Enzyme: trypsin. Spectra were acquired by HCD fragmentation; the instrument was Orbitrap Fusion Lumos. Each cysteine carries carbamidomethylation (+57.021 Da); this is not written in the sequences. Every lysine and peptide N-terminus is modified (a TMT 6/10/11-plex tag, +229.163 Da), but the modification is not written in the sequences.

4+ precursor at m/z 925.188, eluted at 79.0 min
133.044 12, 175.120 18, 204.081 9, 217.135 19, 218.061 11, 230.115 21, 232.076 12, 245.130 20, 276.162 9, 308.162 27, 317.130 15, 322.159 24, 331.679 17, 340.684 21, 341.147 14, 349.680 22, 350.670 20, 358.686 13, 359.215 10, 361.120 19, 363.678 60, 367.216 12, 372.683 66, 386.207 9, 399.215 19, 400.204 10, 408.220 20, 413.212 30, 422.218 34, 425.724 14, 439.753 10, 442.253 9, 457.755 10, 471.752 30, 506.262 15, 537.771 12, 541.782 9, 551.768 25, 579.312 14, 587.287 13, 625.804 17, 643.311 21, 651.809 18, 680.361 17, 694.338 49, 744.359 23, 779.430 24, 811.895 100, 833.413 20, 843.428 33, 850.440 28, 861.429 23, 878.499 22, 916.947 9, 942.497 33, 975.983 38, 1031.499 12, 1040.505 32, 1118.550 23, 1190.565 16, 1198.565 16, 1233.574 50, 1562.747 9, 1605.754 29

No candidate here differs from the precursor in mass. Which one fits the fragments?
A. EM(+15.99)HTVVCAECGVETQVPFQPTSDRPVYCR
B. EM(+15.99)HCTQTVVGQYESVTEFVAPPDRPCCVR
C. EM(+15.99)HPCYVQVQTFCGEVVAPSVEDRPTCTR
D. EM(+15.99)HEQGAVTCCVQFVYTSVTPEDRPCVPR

The answer is EM(+15.99)HTVVCAECGVETQVPFQPTSDRPVYCR, option A.

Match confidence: 0.99
Annotation:
m/z 175.120: y1 +R
m/z 694.338: y5
m/z 850.440: y6 +R
m/z 425.724: y6^2+
m/z 625.804: y10^2+
m/z 811.895: y13^2+ +PFQ
m/z 861.429: y14^2+ +V
m/z 975.983: y16^2+ +TQ
m/z 1040.505: y17^2+ +E
m/z 1118.550: y19^2+ +GV
m/z 1198.565: y20^2+ +C
m/z 359.215: b1 +E
m/z 643.311: b3 +M(+15.99)H
m/z 322.159: b3^2+
m/z 744.359: b4 +T
m/z 372.683: b4^2+
m/z 843.428: b5 +V
m/z 422.218: b5^2+
m/z 942.497: b6 +V
m/z 471.752: b6^2+
m/z 551.768: b7^2+ +C
m/z 587.287: b8^2+ +A
m/z 651.809: b9^2+ +E
m/z 833.413: y6-17
m/z 1233.574: y10-17
m/z 1605.754: y13-17
m/z 916.947: y15-17^2+
m/z 1031.499: y17-18^2+
m/z 442.253: b2-64
m/z 579.312: b3-64
m/z 680.361: b4-64
m/z 363.678: b4-18^2+
m/z 779.430: b5-64
m/z 413.212: b5-18^2+
m/z 878.499: b6-64
m/z 204.081: internal CA-28
m/z 217.135: internal PF-28
m/z 218.061: internal CG
m/z 230.115: internal TQ
m/z 232.076: internal CA
m/z 245.130: internal PF
m/z 317.130: internal CGV
m/z 361.120: internal CAE
m/z 133.044: imm. C(cam)